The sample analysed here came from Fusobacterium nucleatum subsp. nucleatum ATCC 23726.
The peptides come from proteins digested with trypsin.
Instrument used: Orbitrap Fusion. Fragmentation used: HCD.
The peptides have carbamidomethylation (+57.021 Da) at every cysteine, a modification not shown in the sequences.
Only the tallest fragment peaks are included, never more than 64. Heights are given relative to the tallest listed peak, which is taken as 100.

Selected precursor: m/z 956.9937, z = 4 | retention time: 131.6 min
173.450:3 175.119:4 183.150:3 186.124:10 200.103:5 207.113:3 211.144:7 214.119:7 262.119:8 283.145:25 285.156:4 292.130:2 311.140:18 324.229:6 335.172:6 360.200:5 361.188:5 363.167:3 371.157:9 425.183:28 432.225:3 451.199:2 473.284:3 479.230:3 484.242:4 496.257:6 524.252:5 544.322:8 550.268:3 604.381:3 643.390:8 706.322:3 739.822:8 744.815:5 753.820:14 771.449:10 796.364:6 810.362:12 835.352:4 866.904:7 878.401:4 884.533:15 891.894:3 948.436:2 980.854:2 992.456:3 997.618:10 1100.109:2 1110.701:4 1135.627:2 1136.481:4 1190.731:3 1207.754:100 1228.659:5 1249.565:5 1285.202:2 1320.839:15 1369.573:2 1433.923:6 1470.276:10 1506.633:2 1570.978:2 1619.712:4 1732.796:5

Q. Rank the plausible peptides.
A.
1. YFNVAGAYPSGEIGEAHTCETHLIPLILQVALGQR	0.99

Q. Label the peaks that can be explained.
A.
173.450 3 unassigned
175.119 4 y1+
183.150 3 internal IP-CO
186.124 10 internal NV-CO
200.103 5 internal AGA
207.113 3 unassigned
211.144 7 internal IP
214.119 7 internal NV
262.119 8 internal FN
283.145 25 a2+
285.156 4 internal NVA
292.130 2 internal GAY
311.140 18 b2+
324.229 6 internal LIP
335.172 6 unassigned
360.200 5 y3+
361.188 5 internal FNV
363.167 3 internal AGAY
371.157 9 internal PSGE
425.183 28 b3+
432.225 3 internal FNVA
451.199 2 unassigned
473.284 3 y4+
479.230 3 unassigned
484.242 4 internal PSGEI
496.257 6 a4+
524.252 5 b4+
544.322 8 y5+
550.268 3 unassigned
604.381 3 y11++
643.390 8 y6+
706.322 3 b7-NH3+
739.822 8 unassigned
744.815 5 unassigned
753.820 14 unassigned
771.449 10 y7+
796.364 6 unassigned
810.362 12 unassigned
835.352 4 unassigned
866.904 7 unassigned
878.401 4 unassigned
884.533 15 y8+
891.894 3 unassigned
948.436 2 unassigned
980.854 2 unassigned
992.456 3 unassigned
997.618 10 y9+
1100.109 2 y19++
1110.701 4 y10+
1135.627 2 y20++
1136.481 4 unassigned
1190.731 3 y11-NH3+
1207.754 100 y11+
1228.659 5 y22++
1249.565 5 unassigned
1285.202 2 y23++
1320.839 15 y12+
1369.573 2 unassigned
1433.923 6 y13+
1470.276 10 y27++
1506.633 2 unassigned
1570.978 2 y14+
1619.712 4 unassigned
1732.796 5 unassigned

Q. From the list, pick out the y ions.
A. y1, y3, y4, y5, y6, y7, y8, y9, y10, y11, y12, y13, y14, y19, y20, y22, y23 and y27.

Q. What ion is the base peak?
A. m/z 1207.754 = y11+; the last 11 residues (PLILQVALGQR), charge 1+.